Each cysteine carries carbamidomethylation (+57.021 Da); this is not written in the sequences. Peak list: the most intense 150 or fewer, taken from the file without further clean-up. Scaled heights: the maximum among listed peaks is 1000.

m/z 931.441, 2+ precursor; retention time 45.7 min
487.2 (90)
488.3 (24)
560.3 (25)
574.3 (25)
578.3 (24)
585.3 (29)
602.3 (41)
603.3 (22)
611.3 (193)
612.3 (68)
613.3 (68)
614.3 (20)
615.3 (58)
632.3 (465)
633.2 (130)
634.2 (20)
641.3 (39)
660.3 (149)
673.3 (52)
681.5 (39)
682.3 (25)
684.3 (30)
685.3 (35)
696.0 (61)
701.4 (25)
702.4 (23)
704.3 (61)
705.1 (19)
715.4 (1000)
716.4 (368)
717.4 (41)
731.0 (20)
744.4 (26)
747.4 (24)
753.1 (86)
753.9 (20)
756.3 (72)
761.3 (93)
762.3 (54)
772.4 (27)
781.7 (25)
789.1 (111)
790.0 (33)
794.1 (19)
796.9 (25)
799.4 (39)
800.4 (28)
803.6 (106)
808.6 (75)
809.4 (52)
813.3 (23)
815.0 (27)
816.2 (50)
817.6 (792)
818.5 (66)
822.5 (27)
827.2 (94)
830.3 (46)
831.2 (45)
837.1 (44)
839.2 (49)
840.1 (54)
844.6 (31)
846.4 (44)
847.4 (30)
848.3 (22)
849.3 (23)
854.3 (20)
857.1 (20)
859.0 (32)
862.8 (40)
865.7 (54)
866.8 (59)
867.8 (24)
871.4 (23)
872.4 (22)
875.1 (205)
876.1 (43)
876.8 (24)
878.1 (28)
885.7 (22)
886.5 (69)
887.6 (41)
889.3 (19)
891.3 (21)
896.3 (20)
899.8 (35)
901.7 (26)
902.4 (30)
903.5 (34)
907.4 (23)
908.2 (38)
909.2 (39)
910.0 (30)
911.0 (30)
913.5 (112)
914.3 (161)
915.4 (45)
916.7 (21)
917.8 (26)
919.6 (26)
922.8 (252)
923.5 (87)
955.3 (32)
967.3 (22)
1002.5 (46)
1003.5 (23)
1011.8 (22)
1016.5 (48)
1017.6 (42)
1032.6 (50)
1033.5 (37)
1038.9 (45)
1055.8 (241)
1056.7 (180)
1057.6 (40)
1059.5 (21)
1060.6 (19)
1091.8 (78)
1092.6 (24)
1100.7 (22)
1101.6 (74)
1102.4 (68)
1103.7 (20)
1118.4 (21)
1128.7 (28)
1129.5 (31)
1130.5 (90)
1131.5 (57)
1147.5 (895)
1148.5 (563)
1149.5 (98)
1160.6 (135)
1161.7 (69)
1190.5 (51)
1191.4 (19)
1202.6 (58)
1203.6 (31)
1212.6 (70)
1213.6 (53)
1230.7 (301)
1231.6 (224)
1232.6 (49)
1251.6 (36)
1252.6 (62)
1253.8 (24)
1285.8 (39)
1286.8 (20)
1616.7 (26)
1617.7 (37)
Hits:
1. RSCIN[Deamidated]ESAIDSRGGEPL	secure, 98%
Mods: deamidation on N5
Chemical formula: C74H124N24O30S
From protein: Neprilysin (MME, P08473)
Organism: Homo sapiens
Residues whose order the peaks leave open: R1-N5, S7-I9, S11-G14, P16-L17
Ions assigned: 715.4 (y7), 1101.6 (y11), 1230.7 (y12), 632.3 (b5), 761.3 (b6), 1032.6 (b9), 1147.5 (b10), 753.1 (b14^2), 817.6 (b15^2), 611.3 (y6-17), 1212.6 (y12-18), 615.3 (b5-17), 902.4 (b8-17), 1129.5 (b10-18), 1130.5 (b10-17), 1616.7 (b15-17), 612.3 (y6-17 13C), 633.2 (b5 13C), 716.4 (y7 13C), 762.3 (b6 13C), 1033.5 (b9 13C), 1131.5 (b10-17 13C), 1148.5 (b10 13C), 1231.6 (y12 13C)

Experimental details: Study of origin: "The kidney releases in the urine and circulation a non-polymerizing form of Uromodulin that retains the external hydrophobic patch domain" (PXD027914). Sample: Homo sapiens. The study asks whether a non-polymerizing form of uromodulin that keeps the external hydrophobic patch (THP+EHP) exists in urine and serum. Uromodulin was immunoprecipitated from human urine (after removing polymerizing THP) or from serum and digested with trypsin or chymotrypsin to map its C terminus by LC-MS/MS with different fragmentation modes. The digestion used chymotrypsin. Fragmentation by CID. Fragment tolerance: 0.5 m/z.